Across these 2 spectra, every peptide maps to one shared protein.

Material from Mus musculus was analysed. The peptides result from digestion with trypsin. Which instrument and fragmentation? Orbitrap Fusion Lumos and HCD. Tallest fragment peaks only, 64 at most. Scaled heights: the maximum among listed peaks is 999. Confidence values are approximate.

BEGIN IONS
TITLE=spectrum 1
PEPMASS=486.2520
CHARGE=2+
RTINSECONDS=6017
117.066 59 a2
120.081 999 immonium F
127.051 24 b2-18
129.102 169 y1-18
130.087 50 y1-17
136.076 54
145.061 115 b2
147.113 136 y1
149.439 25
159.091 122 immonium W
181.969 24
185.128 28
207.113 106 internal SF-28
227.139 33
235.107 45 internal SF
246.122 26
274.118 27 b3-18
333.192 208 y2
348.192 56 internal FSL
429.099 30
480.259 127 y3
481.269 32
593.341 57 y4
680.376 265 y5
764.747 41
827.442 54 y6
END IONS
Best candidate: GSFSLFWK (very high)

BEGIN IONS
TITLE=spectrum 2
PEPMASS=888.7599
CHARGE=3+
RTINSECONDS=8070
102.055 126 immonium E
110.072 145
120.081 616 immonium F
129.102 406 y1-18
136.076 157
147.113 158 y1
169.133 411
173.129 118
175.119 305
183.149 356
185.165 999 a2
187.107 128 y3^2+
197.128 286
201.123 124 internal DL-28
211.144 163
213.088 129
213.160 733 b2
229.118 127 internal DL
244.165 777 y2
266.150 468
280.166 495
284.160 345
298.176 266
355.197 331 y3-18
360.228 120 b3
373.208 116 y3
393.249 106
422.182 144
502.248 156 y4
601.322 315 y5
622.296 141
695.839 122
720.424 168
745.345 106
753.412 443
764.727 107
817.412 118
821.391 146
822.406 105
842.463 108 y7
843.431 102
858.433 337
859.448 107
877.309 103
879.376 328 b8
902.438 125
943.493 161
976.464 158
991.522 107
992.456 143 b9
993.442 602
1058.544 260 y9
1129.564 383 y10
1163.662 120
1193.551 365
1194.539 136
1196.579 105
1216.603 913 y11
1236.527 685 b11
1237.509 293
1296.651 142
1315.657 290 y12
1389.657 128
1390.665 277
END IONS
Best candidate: VIFSDDSDLEDLVSADTQLVEEPK (very high)

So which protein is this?
Separin (Espl1, P60330).